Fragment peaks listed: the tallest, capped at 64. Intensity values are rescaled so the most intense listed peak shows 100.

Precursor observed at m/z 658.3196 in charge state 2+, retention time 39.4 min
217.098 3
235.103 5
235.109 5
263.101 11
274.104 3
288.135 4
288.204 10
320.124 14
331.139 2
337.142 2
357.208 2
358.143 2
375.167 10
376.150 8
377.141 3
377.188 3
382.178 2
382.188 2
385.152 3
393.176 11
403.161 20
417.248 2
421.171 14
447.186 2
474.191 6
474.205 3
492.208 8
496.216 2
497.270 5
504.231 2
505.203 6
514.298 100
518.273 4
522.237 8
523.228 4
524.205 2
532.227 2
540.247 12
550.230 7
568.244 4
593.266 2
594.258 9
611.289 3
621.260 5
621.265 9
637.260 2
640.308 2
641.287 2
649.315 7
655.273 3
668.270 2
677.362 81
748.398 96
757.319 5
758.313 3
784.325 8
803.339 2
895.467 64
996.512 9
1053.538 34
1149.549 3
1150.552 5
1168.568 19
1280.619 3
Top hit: FDGTFAYPELR
Reliability: very high, 99%
Next best: none
Formula: C62H86N14O18
Calculated mass: 1314.6245 Da
Error: +0.1 ppm
Intensity explained: 80%
Cleavages seen: 9 of 10
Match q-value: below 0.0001
Measured neutral mass: 1314.625 Da
Stretches of unproven order: L10-R11
Fragment matches:
217.098 3 ?
235.103 5 ?
235.109 5 a2
263.101 11 b2
274.104 3 int(DGT)
288.135 4 ?
288.204 10 y2
320.124 14 b3
331.139 2 ?
337.142 2 ?
357.208 2 ?
358.143 2 ?
375.167 10 ?
376.150 8 ?
377.141 3 ?
377.188 3 ?
382.178 2 int(FAY)
382.188 2 ?
385.152 3 ?
393.176 11 a4
403.161 20 b4-H2O
417.248 2 y3
421.171 14 b4
447.186 2 ?
474.191 6 ?
474.205 3 ?
492.208 8 ?
496.216 2 ?
497.270 5 y4-NH3
504.231 2 ?
505.203 6 ?
514.298 100 y4
518.273 4 y9-H2O++
522.237 8 ?
523.228 4 ?
524.205 2 ?
532.227 2 ?
540.247 12 a5
550.230 7 b5-H2O
568.244 4 b5
593.266 2 ?
594.258 9 ?
611.289 3 ?
621.260 5 ?
621.265 9 b6-H2O
637.260 2 ?
640.308 2 ?
641.287 2 ?
649.315 7 precursor-H2O++
655.273 3 ?
668.270 2 ?
677.362 81 y5
748.398 96 y6
757.319 5 ?
758.313 3 ?
784.325 8 b7-H2O
803.339 2 ?
895.467 64 y7
996.512 9 y8
1053.538 34 y9
1149.549 3 ?
1150.552 5 y10-H2O
1168.568 19 y10
1280.619 3 ?

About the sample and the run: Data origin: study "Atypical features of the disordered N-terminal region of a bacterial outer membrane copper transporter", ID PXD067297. The sample under study is from Caulobacter vibrioides NA1000. Sample conditions: strain: NA1000; medium: PYE. Proteins were digested with trypsin. Spectra from timsTOF Pro.